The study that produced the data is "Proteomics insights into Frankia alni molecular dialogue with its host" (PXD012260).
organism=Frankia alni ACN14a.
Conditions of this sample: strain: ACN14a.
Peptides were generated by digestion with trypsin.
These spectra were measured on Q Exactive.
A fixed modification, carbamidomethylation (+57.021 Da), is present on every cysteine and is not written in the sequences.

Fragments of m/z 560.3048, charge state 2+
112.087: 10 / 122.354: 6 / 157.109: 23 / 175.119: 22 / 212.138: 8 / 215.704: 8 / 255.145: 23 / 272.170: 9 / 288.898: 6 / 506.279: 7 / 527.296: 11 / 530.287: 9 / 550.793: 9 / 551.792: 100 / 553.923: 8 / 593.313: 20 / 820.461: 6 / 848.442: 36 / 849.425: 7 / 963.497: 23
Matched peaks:
| m/z | ion |
|---|---|
| 175.119 | y1 |
| 272.170 | y2 |
| 506.279 | y4 |
| 593.313 | y5 |
| 963.497 | y8 |
| 527.296 | b4 |
| 848.442 | b7 |
| 157.109 | y1-H2O |
| 255.145 | y2-NH3 |
| 551.792 | parent-NH3++ |
| 112.087 | imm. R-NH3 |
Candidates, best first:
#1 RQIESPHPR (0.99)
Molecular formula: C47H78N18O14 | Calculated mass: 1118.5945 Da | Error: +0.5 ppm | Organism: Frankia alni | Order not fixed by the main ion series: Q2-E4, P6-H7